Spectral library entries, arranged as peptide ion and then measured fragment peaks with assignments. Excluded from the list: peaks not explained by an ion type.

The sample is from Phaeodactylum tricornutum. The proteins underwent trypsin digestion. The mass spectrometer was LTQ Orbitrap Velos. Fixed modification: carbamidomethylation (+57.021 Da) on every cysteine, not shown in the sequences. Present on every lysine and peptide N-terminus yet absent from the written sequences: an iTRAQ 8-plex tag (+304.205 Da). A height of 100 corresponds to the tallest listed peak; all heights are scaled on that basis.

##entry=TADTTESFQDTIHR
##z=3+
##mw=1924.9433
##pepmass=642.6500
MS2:
- 102.055,22 "imm E"
- 175.119,36 "y1"
- 263.658,17 "y4^2"
- 312.178,32 "y2"
- 376.688,11 "y6-NH3^2"
- 385.201,21 "y6^2"
- 425.262,13 "y3"
- 458.736,23 "y7^2"
- 502.252,49 "y8^2"
- 526.310,26 "y4"
- 566.774,15 "y9^2"
- 592.322,32 "b3"
- 617.296,15 "y10^2"
- 636.650,94 "prec-H2O^3"
- 667.822,13 "y11^2"
- 693.368,33 "b4"
- 752.370,17 "y6-NH3"
- 769.393,100 "y6"
- 776.402,24 "b5-H2O"
- 794.414,41 "b5"
- 876.422,21 "b13^2"
- 916.464,42 "y7"
- 923.459,65 "b6"
- 992.482,31 "b7-H2O"
- 1003.495,76 "y8"
- 1010.489,51 "b7"
- 1132.536,26 "y9"
- 1157.565,21 "b8"
Posterior probability: 0.99

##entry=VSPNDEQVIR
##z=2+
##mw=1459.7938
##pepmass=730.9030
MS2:
- 175.119,72 "y1"
- 271.176,13 "y2-NH3"
- 288.204,13 "y2"
- 327.129,18 "int(PND)"
- 376.282,14 "a1"
- 404.277,69 "b1"
- 414.161,10 "int(SPND)"
- 456.172,12 "int(PNDE)"
- 491.310,26 "b2"
- 515.331,28 "y4"
- 584.232,16 "int(PNDEQ)"
- 644.372,79 "y5"
- 683.300,13 "int(PNDEQV)"
- 817.433,14 "b5"
- 856.416,12 "y7-NH3"
- 873.444,13 "y7"
- 946.468,10 "b6"
- 970.494,61 "y8"
- 1057.526,90 "y9"
- 1156.594,100 "b8-NH3"
Posterior probability: 0.99

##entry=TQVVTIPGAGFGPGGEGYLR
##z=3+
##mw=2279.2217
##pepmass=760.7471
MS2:
- 127.087,6 "int(PG-CO)"
- 155.081,17 "int(PG)"
- 175.119,10 "y1"
- 226.119,16 "int(PGA)"
- 283.140,19 "int(PGAG)"
- 406.259,6 "b1"
- 424.717,28 "y8^2"
- 430.206,5 "int(PGAGF)"
- 453.227,9 "y9^2"
- 508.287,14 "y4"
- 534.315,46 "b2"
- 605.386,6 "a3"
- 633.383,51 "b3"
- 667.829,32 "y14^2"
- 694.355,9 "y6"
- 732.452,33 "b4"
- 751.374,18 "y7"
- 815.490,70 "b5-H2O"
- 833.501,58 "b5"
- 848.426,49 "y8"
- 905.447,52 "y9"
- 928.574,32 "b6-H2O"
- 946.582,38 "b6"
- 1052.517,14 "y10"
- 1109.538,27 "y11"
- 1237.596,20 "y13"
- 1317.618,6 "y14-NH3"
- 1334.647,100 "y14"
Posterior probability: 0.99

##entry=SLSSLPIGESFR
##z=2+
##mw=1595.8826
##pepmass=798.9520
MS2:
- 158.092,20 "y1-NH3"
- 175.119,100 "y1"
- 183.149,30 "int(LP-CO)"
- 211.144,20 "int(LP)"
- 268.165,16 "int(PIG)"
- 305.161,18 "y2-NH3"
- 322.187,18 "y2"
- 392.241,69 "b1"
- 397.209,32 "int(PIGE)"
- 409.219,47 "y3"
- 505.325,21 "b2"
- 592.357,20 "b3"
- 595.283,20 "y5"
- 661.378,35 "b4-H2O"
- 679.390,40 "b4"
- 774.459,22 "b5-H2O"
- 788.395,48 "y7-NH3"
- 792.475,32 "b5"
- 805.419,87 "y7"
- 918.505,20 "y8"
- 1005.537,28 "y9"
- 1092.567,60 "y10"
- 1205.652,46 "y11"
Posterior probability: 0.99

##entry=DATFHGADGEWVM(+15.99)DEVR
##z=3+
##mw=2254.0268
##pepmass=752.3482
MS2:
- 110.071,100 "imm H"
- 175.119,17 "y1"
- 274.188,20 "y2"
- 403.230,18 "y3"
- 420.237,21 "b1"
- 438.729,43 "b5^2"
- 467.239,55 "b6^2"
- 491.272,11 "b2"
- 502.758,21 "b7^2"
- 560.271,41 "b8^2"
- 574.312,14 "b3-H2O"
- 588.781,21 "b9^2"
- 592.322,34 "b3"
- 601.295,18 "y5-CH4SO"
- 653.303,55 "b10^2"
- 700.364,13 "y6-CH4SO"
- 711.393,17 "a4"
- 721.379,16 "b4-H2O"
- 726.829,15 "y13-CH4SO^2"
- 731.015,56 "prec-CH4SO^3"
- 739.390,73 "b4"
- 746.341,23 "b11^2"
- 758.825,12 "y13^2"
- 759.328,13 "y13^2 M+1"
- 764.359,12 "y6"
- 950.437,15 "y7"
- 1072.505,25 "y9-CH4SO"
- 1136.507,17 "y9"
- 1187.532,16 "y10-CH4SO"
- 1251.529,11 "y10"
- 1258.569,13 "y11-CH4SO"
- 1315.594,45 "y12-CH4SO"
- 1379.592,21 "y12"
Posterior probability: 0.99